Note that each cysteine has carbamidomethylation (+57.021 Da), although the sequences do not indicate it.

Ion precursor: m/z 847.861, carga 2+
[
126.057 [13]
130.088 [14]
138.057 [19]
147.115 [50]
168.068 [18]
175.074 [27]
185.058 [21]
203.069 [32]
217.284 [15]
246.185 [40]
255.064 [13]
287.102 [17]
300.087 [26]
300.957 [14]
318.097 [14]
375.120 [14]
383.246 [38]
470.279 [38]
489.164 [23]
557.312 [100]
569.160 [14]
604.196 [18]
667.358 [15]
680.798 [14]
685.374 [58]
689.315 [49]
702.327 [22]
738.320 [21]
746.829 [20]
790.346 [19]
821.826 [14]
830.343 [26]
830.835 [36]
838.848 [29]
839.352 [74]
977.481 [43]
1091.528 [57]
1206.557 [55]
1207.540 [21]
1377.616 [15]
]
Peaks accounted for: 130.088 -> y1-NH3; 147.115 -> y1; 175.074 -> a2; 185.058 -> b2-H2O; 203.069 -> b2; 246.185 -> y2; 287.102 -> internal-DGN; 300.087 -> b3-H2O; 318.097 -> b3; 375.120 -> b4; 383.246 -> y3; 470.279 -> y4; 489.164 -> b5; 557.312 -> y5; 604.196 -> b6; 667.358 -> y6-H2O; 680.798 -> y12-NH3(2+); 685.374 -> y6; 689.315 -> y12(2+); 738.320 -> y13-NH3(2+); 746.829 -> y13(2+); 790.346 -> y14(2+); 838.848 -> prec-H2O(2+); 839.352 -> prec-NH3(2+); 977.481 -> y8; 1091.528 -> y9; 1206.557 -> y10; 1377.616 -> y12
Candidate peptides:
* DSDGNDNEYQSSHVK - very high, 99%
Monoisotopic mass: 1693.6816 Da
Share of listed intensity explained: 81%
Bond coverage: 13 of 14
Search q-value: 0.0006
From protein: YopX protein domain-containing protein (RAK27_17645, A0AAW9KEC1)

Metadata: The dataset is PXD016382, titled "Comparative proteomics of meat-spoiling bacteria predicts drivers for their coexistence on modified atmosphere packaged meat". The sample: material: bacterial cells; medium: meat simulation medium; time: exponential growth phase. The protease used was trypsin. The spectra come from Q Exactive HF-X, and fragmentation was by HCD.